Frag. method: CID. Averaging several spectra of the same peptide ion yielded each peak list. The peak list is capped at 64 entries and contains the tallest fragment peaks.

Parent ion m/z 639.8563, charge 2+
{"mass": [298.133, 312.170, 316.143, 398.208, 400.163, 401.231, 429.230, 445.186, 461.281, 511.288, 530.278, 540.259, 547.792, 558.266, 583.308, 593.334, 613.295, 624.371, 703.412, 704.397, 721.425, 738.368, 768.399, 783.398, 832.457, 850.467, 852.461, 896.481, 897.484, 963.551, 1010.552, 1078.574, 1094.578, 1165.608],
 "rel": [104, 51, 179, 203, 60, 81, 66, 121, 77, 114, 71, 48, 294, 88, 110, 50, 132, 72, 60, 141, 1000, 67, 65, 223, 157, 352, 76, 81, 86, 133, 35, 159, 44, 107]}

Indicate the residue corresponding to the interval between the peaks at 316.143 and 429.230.
The separation is 113.087, consistent with leucine or isoleucine (L/I) at residue mass 113.084.

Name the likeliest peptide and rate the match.
1. LSDLEPLIHNK (confidence 99%)

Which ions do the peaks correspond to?
y(6) at 721.43 | y(7) at 850.47 | y(3) at 398.21 | b(3) at 316.14 | y(9) at 1078.57 | y(7)-H2O at 832.46 | y(6)-NH3 at 704.40 | y(8) at 963.55 | internal SDLE at 445.19 | y(4) at 511.29 | y(10)++ at 583.31 | y(10) at 1165.61 | b(3)-H2O at 298.13 | b(5) at 558.27 | a(4) at 401.23 | internal PLIH at 461.28 | y(5) at 624.37 | a(5) at 530.28 | b(4) at 429.23 | b(7) at 768.40 | b(5)-H2O at 540.26

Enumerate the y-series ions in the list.
y3, y4, y5, y6, y7, y8, y9 and y10.

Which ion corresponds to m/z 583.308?
What appears at m/z 583.308 is y(10)++, namely the last 10 residues (SDLEPLIHNK), charge 2+.